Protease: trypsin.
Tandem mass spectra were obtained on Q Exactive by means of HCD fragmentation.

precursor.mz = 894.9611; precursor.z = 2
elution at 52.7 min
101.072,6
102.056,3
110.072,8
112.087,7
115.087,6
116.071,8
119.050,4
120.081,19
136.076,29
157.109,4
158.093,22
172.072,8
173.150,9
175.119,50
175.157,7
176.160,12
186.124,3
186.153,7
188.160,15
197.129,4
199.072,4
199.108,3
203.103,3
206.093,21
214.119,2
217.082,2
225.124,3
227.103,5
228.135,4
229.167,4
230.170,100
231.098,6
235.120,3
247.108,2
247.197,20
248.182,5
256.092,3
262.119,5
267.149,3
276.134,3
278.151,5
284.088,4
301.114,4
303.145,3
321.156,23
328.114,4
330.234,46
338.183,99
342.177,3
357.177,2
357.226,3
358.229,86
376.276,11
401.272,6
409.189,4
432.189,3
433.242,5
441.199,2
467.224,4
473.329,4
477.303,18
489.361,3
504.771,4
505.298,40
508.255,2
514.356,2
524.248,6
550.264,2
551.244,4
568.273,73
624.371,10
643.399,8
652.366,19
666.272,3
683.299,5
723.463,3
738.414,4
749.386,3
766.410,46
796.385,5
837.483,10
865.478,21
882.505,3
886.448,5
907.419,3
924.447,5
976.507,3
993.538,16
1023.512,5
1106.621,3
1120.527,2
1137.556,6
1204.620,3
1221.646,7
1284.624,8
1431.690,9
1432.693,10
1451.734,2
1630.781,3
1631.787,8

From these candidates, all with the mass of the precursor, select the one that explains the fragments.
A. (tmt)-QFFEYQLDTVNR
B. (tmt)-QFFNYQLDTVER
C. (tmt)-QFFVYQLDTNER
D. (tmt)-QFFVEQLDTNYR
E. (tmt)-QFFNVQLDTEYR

Candidate E: (tmt)-QFFNVQLDTEYR. Ion types: b and y; matched: 7 for A, 9 for B, 7 for C, 9 for D and 20 for E.

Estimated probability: 99%
Fragment assignments: imm(Q) at 101.07, imm(E) at 102.06, imm(R-NH3) at 112.09, imm(F) at 120.08, imm(Y) at 136.08, y1-H2O at 157.11, y1-NH3 at 158.09, y1 at 175.12, int. NV-CO at 186.12, int. DT-H2O at 199.07, int. TE-CO at 203.10, int. NV at 214.12, int. DT at 217.08, int. VQ at 228.14, cleaved tag at 230.17, int. TE at 231.10, int. FN at 262.12, y2-NH3 at 321.16, a1 at 330.23, y2 at 338.18, int. NVQ at 342.18, int. QLD at 357.18, b1 at 358.23, int. FFN at 409.19, y3 at 467.22, a2 at 477.30, b2 at 505.30, int. FFNV at 508.26, y4-H2O at 550.26, y4-NH3 at 551.24, y4 at 568.27, a3 at 624.37, b3 at 652.37, y5-NH3 at 666.27, y5 at 683.30, a4 at 738.41, b4-NH3 at 749.39, b4 at 766.41, y6 at 796.39, a5 at 837.48, b5 at 865.48, prec-NH3(2+) at 886.45, y7-NH3 at 907.42, y7 at 924.45, b6-NH3 at 976.51, b6 at 993.54, y8 at 1023.51, b7 at 1106.62, y9-NH3 at 1120.53, y9 at 1137.56, b8-NH3 at 1204.62, b8 at 1221.65, y10 at 1284.62, y11 at 1431.69, y11 M+1 at 1432.69, b10 at 1451.73